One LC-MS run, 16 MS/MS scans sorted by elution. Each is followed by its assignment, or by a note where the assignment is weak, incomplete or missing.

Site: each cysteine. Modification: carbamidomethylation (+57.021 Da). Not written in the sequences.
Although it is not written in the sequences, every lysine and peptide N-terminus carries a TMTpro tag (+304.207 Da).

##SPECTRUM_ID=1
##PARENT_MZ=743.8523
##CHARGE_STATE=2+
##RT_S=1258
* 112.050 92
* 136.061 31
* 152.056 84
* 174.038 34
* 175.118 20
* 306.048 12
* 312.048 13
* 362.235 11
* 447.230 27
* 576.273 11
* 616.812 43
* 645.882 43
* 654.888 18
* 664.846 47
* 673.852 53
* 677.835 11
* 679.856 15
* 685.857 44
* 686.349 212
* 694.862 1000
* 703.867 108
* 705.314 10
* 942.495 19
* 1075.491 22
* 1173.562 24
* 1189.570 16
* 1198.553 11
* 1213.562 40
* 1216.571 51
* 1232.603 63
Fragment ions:
- 175.118: y_1
- 447.230: y_5
- 576.273: y_6
- 705.314: y_7
- 362.235: b_1
- 942.495: b_6-H3PO4
- 694.862: precursor-H3PO4²⁺
Possible identities: {"GPS(+79.97)REEAGSGR": "99%"}
Chemical formula: C50[13C]7H97N18[15N]2O24P | Cleavages seen: 5 of 10 | Protein's organism: Mus musculus | Residues whose order the peaks leave open: P2-R4, A7-G10

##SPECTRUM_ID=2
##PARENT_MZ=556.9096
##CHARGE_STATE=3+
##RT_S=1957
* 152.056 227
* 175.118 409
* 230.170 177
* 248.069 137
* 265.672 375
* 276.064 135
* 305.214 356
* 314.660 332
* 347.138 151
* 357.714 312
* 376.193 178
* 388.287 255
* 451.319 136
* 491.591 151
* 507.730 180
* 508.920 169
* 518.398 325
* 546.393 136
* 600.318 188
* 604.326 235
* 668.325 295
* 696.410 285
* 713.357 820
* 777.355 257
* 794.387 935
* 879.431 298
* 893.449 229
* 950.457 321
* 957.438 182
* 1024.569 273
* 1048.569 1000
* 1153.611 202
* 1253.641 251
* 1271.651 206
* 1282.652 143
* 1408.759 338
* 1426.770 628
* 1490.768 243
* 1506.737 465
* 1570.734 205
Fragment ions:
- 175.118: y_1
- 777.355: y_7
- 314.660: b_2²⁺
- 713.357: y_7-CH4SO
- 265.672: b_2-H3PO4²⁺
- 794.387: b_4-H3PO4
- 600.318: a_2
- 305.214: cleaved tag
Possible identities: {"RS(+79.97)PS(+79.97)PAAM(+15.99)SER": "85%", "RS(+79.97)PSPAAM(+15.99)S(+79.97)ER": "5%"}
Chemical formula: C55[13C]7H108N18[15N]2O27P2S | Cleavages seen: 3 of 10 | Protein's organism: Mus musculus | Residues whose order the peaks leave open: R1-S2, P3-S4, P5-E10

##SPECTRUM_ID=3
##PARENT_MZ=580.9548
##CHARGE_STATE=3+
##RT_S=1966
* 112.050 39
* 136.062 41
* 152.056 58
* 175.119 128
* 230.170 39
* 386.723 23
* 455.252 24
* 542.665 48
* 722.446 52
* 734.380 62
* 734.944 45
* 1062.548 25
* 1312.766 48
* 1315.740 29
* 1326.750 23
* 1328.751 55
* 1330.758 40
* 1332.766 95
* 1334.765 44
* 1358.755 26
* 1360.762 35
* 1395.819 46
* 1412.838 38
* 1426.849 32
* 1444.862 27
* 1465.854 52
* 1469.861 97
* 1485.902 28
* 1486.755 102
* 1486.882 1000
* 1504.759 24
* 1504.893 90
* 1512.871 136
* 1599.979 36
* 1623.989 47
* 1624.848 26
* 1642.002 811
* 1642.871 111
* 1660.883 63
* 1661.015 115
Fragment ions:
- 175.119: y_1
- 734.380: y_6
- 386.723: b_4-H3PO4²⁺
- 455.252: b_5-H3PO4²⁺
Possible identities: {"RQNS(+79.97)HPYLADR": "90%"}
Chemical formula: C65[13C]7H115N22[15N]2O24P | Cleavages seen: 2 of 10 | Protein's organism: Mus musculus | Residues whose order the peaks leave open: R1-H5, P6-D10

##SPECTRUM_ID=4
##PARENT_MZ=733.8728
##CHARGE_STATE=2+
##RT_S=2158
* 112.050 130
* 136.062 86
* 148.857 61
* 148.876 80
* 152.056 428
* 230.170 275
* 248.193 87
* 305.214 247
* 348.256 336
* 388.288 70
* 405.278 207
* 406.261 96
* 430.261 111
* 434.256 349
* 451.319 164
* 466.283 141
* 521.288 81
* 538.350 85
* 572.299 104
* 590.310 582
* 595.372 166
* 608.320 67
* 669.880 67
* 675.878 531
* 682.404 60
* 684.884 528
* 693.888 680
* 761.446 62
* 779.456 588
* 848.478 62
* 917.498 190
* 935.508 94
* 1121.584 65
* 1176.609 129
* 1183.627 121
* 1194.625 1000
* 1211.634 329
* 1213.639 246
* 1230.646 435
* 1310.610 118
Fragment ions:
- 451.319: y_1
- 538.350: y_2
- 595.372: y_3
- 682.404: y_4
- 779.456: y_5
- 434.256: b_1
- 521.288: b_2
- 761.446: y_5-H2O
- 848.478: y_6-H3PO4
- 935.508: y_7-H3PO4
- 590.310: b_3-H3PO4
- 406.261: a_1
- 684.884: precursor-H3PO4²⁺
- 305.214: cleaved tag
Possible identities: {"ESS(+79.97)PSGSK": "99%"}
Chemical formula: C46[13C]14H102N11[15N]4O24P | Cleavages seen: 7 of 7 | Protein's organism: Mus musculus | Residues whose order the peaks leave open: none

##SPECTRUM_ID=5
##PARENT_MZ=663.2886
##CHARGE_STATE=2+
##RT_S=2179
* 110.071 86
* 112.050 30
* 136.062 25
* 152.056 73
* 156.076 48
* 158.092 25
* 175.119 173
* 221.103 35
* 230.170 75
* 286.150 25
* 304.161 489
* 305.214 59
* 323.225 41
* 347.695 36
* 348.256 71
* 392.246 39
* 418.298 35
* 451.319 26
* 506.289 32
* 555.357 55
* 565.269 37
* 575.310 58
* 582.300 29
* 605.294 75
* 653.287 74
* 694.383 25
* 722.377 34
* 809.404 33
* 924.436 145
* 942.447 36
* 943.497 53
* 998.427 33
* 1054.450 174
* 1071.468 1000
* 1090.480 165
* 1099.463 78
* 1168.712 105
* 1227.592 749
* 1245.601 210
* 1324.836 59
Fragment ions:
- 175.119: y_1
- 304.161: y_2
- 653.287: y_5
- 392.246: b_1
- 506.289: b_2
- 158.092: y_1-NH3
- 286.150: y_2-H2O
- 575.310: b_3-H3PO4
- 722.377: b_4-H3PO4
- 809.404: b_5-H3PO4
- 924.436: b_6-H3PO4
- 305.214: cleaved tag
Possible identities: {"SNS(+79.97)FSDER": "98%"}
Chemical formula: C45[13C]7H82N13[15N]2O23P | Cleavages seen: 5 of 7 | Protein's organism: Mus musculus | Residues whose order the peaks leave open: F4-D6

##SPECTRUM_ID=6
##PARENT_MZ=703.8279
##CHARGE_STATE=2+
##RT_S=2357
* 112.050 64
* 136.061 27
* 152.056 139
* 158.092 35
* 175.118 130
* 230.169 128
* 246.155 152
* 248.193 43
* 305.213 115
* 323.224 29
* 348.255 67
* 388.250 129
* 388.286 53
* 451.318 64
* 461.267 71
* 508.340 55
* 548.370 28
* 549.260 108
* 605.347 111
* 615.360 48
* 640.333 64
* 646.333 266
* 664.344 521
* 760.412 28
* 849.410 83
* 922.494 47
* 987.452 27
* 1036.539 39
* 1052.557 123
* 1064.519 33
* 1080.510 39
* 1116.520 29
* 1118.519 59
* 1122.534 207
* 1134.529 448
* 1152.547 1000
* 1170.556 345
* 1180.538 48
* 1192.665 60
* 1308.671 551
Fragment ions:
- 175.118: y_1
- 246.155: y_2
- 549.260: y_5
- 158.092: y_1-NH3
- 461.267: b_2-H3PO4
- 760.412: b_5-H3PO4
- 305.213: cleaved tag
Possible identities: {"S(+79.97)SGLESSEAR": "55%", "SS(+79.97)GLESSEAR": "35%"}
Protein's organism: Mus musculus

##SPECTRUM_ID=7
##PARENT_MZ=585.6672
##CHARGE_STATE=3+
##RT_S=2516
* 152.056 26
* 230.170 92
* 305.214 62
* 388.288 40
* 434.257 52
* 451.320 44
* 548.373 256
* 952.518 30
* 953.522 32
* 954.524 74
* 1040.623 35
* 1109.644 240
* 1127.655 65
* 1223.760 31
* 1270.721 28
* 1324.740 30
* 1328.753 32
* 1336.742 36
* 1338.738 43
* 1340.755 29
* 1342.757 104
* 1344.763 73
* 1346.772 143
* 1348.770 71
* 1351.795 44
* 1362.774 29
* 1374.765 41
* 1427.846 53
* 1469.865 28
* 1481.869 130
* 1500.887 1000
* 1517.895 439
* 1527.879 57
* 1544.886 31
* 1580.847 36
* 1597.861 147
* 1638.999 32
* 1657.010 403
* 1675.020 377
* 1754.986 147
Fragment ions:
- 451.320: y_1
- 548.373: y_2
- 434.257: b_1
- 1040.623: b_4
- 1223.760: y_6-H3PO4
- 1109.644: b_5-H3PO4
- 1754.986: precursor
- 305.214: cleaved tag
Possible identities: {"ESSKS(+79.97)PK": "85%"}
Chemical formula: C55[13C]21H131N12[15N]6O25P | Cleavages seen: 4 of 6 | Protein's organism: Mus musculus | Residues whose order the peaks leave open: S2-K4

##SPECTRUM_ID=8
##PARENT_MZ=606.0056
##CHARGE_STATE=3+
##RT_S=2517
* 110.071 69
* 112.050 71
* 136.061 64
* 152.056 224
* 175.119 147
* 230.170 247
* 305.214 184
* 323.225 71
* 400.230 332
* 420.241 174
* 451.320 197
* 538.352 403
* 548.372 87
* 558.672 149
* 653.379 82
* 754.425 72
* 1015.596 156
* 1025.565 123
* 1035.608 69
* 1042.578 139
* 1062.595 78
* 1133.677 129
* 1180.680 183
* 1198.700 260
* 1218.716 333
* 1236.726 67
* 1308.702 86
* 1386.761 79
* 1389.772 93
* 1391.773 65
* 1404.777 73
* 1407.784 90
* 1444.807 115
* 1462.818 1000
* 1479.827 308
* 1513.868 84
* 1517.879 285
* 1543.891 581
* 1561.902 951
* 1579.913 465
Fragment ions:
- 451.320: y_1
- 538.352: y_2
- 653.379: y_3
- 754.425: y_4
- 1180.680: b_6-H3PO4
- 305.214: cleaved tag
Possible identities: {"GT(+79.97)SKTDSK": "50%", "GTS(+79.97)KTDSK": "40%"}
Protein's organism: Mus musculus

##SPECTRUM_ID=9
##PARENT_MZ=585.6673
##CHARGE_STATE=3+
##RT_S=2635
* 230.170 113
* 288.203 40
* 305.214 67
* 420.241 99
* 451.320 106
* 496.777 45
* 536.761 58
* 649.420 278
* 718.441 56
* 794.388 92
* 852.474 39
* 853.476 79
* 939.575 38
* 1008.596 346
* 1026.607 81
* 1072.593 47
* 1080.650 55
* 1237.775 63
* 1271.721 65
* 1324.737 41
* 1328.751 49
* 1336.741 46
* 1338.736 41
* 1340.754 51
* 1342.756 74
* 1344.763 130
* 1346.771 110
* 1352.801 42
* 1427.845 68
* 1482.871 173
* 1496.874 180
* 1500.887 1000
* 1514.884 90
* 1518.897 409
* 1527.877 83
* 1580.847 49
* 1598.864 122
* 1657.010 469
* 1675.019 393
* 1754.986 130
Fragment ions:
- 451.320: y_1
- 649.420: y_3
- 420.241: b_1
- 939.575: b_3
- 718.441: y_4-H3PO4
- 1237.775: y_6-H3PO4
- 1008.596: b_4-H3PO4
- 1754.986: precursor
- 305.214: cleaved tag
Possible identities: {"DSKS(+79.97)PTK": "80%", "DSKSPT(+79.97)K": "10%"}

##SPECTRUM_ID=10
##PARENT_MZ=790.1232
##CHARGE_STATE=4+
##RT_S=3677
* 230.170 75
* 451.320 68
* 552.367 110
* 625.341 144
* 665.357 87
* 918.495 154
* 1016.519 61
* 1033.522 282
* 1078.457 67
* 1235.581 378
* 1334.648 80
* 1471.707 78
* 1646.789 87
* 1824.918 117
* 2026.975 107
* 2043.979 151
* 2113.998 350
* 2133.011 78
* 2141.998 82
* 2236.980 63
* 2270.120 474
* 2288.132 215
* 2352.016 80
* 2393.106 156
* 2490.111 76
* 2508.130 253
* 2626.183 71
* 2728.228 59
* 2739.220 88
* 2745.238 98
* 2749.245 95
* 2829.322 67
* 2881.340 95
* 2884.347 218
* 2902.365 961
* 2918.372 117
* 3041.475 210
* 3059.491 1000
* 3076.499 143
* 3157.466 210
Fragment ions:
- 451.320: y_1
- 552.367: y_2
- 1016.519: y_6
- 918.495: b_5
- 1033.522: b_6
- 1235.581: b_8
- 1334.648: b_9
- 1471.707: b_10
- 1824.918: y_13-H3PO4
- 2026.975: y_15-H3PO4
- 2043.979: b_15-H3PO4
- 2393.106: b_18-H3PO4
- 2508.130: b_19-H3PO4
- 3157.466: precursor
Possible identities: {"LNRDDDSDVHS(+79.97)PRYSFSDDTK": "65%", "LNRDDDSDVHSPRYS(+79.97)FSDDTK": "30%"}
Protein's organism: Mus musculus

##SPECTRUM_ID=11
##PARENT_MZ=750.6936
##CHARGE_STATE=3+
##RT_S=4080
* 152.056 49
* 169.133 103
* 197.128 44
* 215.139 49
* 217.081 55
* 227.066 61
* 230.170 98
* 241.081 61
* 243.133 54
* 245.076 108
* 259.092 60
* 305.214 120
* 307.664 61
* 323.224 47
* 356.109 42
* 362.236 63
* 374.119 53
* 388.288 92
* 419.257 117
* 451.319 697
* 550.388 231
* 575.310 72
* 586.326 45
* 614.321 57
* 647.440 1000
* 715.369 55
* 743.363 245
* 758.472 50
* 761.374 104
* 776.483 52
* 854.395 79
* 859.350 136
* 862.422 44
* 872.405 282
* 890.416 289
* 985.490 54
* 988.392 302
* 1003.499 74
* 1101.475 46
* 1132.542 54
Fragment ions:
- 451.319: y_1
- 550.388: y_2
- 647.440: y_3
- 776.483: y_4
- 362.236: b_1
- 419.257: b_2
- 859.350: b_6
- 988.392: b_7
- 1101.475: b_8
- 758.472: y_4-H2O
- 761.374: b_6-H3PO4
- 890.416: b_7-H3PO4
- 1003.499: b_8-H3PO4
- 1132.542: b_9-H3PO4
- 169.133: internal-PV-CO
- 197.128: internal-PV
- 215.139: internal-EL-CO
- 217.081: internal-ED-CO
- 227.066: internal-ED-H2O
- 241.081: internal-EE-H2O
- 243.133: internal-EL
- 245.076: internal-ED
- 259.092: internal-EE
- 356.109: internal-EDE-H2O
- 374.119: internal-EDE
- 305.214: cleaved tag
Possible identities: {"GGSS(+79.97)GEELEDEEPVK": "55%", "GGS(+79.97)SGEELEDEEPVK": "45%"}
Protein's organism: Mus musculus

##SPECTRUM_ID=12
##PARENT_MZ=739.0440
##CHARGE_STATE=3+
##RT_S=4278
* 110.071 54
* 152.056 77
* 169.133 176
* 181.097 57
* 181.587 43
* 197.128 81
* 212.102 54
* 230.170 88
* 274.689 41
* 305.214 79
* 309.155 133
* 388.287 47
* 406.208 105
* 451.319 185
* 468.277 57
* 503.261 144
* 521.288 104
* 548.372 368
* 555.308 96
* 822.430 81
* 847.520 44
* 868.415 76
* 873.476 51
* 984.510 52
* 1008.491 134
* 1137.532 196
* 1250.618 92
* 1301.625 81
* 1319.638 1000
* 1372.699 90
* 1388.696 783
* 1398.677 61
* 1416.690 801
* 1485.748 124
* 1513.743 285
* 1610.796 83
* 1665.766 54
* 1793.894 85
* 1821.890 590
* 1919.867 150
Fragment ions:
- 451.319: y_1
- 548.372: y_2
- 274.689: y_2²⁺
- 847.520: y_5
- 468.277: b_1
- 555.308: b_2
- 822.430: b_5-H3PO4
- 305.214: cleaved tag
Possible identities: {"YSPTS(+79.97)PTYSPTTPK": "55%", "YSPTSPTYS(+79.97)PTTPK": "20%", "YSPT(+79.97)SPTYSPTTPK": "5%"}

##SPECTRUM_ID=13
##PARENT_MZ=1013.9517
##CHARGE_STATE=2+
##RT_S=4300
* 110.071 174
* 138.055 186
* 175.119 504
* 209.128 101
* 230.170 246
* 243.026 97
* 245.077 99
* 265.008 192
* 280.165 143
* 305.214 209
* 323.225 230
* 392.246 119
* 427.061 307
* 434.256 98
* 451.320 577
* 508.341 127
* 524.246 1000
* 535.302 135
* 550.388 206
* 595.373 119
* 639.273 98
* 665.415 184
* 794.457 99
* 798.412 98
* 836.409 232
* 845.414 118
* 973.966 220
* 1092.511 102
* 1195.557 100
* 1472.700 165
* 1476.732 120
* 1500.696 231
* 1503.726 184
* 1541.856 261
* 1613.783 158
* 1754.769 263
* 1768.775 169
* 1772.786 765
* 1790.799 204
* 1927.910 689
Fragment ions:
- 175.119: y_1
- 524.246: y_4
- 639.273: y_5
- 1195.557: y_10
- 392.246: b_1
- 1092.511: b_8-H3PO4
- 305.214: cleaved tag
Possible identities: {"SSGS(+79.97)ETEQVVDFSDR": "50%", "SS(+79.97)GSETEQVVDFSDR": "40%"}
Protein's organism: Mus musculus

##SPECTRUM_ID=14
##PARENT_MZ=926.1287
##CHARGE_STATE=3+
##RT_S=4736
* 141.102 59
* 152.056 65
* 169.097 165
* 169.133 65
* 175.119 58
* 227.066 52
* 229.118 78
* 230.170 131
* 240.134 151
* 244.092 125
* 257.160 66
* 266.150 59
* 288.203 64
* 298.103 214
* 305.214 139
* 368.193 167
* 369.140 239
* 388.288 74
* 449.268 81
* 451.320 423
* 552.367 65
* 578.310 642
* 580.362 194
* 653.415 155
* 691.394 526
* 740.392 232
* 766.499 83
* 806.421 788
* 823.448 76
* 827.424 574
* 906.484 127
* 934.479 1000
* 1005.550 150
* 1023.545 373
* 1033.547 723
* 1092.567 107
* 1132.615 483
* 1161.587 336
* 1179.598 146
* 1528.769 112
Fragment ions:
- 451.320: y_1
- 580.362: y_2
- 740.392: y_3
- 827.424: y_4
- 1023.545: y_6
- 449.268: b_2
- 578.310: b_3
- 691.394: b_4
- 806.421: b_5
- 934.479: b_6
- 1033.547: b_7
- 1132.615: b_8
- 1092.567: y_7-H3PO4
- 1179.598: y_8-H3PO4
- 906.484: a_6
- 1005.550: a_7
- 141.102: internal-PA-CO
- 169.097: internal-PA
- 229.118: internal-ID
- 240.134: internal-PAA
- 244.092: internal-DQ
- 368.193: internal-PAAQ
- 305.214: cleaved tag
Possible identities: {"GSEIDQVVPAAQSS(+79.97)PVSCEK": "95%", "GSEIDQVVPAAQS(+79.97)SPVSCEK": "5%"}
Chemical formula: C102[13C]14H193N26[15N]4O43PS | Cleavages seen: 12 of 19 | Protein's organism: Mus musculus | Residues whose order the peaks leave open: G1-S2, P9-S14, P15-V16

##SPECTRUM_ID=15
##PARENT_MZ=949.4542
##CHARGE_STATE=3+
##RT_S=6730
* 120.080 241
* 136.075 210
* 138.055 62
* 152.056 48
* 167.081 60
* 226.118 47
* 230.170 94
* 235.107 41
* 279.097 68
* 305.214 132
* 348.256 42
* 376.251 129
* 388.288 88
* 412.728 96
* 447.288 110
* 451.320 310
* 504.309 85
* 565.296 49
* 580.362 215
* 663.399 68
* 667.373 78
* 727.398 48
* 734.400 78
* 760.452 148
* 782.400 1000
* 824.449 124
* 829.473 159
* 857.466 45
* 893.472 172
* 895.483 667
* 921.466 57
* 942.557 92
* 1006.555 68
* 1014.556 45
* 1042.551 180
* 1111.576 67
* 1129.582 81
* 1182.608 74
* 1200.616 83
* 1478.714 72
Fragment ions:
- 451.320: y_1
- 580.362: y_2
- 727.398: y_3
- 824.449: y_4
- 412.728: y_4²⁺
- 376.251: b_1
- 447.288: b_2
- 504.309: b_3
- 667.373: b_4
- 782.400: b_5
- 895.483: b_6
- 1042.551: b_7
- 1129.582: b_8
- 1200.616: b_9
- 1478.714: b_11
- 663.399: y_3-CH4SO
- 760.452: y_4-CH4SO
- 893.472: y_5-H3PO4
- 1006.555: y_6-H3PO4
- 1111.576: b_8-H2O
- 1182.608: b_9-H2O
- 348.256: a_1
- 1014.556: a_7
- 235.107: internal-FS
- 279.097: internal-YD
- 120.080: Imm-F
- 136.075: Imm-Y
- 305.214: cleaved tag
Possible identities: {"AAGYDLFSAYDYTIS(+79.97)PM(+15.99)EK": "99%"}
Chemical formula: C114[13C]14H191N22[15N]4O42PS | Cleavages seen: 14 of 18 | Protein's organism: Mus musculus | Residues whose order the peaks leave open: Y10-D11, Y12-S15

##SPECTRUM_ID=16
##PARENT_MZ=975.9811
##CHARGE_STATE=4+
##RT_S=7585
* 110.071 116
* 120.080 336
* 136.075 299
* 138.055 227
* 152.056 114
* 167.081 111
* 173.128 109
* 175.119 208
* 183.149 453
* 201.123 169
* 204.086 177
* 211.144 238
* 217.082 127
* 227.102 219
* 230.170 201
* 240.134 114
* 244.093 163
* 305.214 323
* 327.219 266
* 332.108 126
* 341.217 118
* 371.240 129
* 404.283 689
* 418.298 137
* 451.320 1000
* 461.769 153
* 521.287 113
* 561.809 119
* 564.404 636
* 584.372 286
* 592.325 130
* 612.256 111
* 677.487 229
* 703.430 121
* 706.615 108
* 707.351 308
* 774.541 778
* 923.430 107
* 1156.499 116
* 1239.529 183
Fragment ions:
- 451.320: y_1
- 564.404: y_2
- 677.487: y_3
- 774.541: y_4
- 521.287: b_2
- 592.325: b_3
- 707.351: b_4
- 923.430: b_6
- 1239.529: b_9
- 332.108: internal-DSE
- 136.075: Imm-Y
- 305.214: cleaved tag
Possible identities: {"DTADSENSDIQS(+79.97)LLSLTSEEYTDDIPLLK": "20%", "DTADSENSDIQSLLS(+79.97)LTSEEYTDDIPLLK": "20%", "DTADSENSDIQSLLSLTS(+79.97)EEYTDDIPLLK": "15%", "DTADSENSDIQSLLSLTSEEYT(+79.97)DDIPLLK": "10%"}

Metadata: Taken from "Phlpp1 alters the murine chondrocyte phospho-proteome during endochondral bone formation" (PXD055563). Organism of origin: Mus musculus. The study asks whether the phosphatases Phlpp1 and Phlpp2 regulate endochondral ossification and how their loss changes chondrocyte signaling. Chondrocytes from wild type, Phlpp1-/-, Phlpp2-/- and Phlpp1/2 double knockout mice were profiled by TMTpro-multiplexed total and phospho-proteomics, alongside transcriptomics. The protease here was trypsin. Instrument: Orbitrap Fusion Lumos.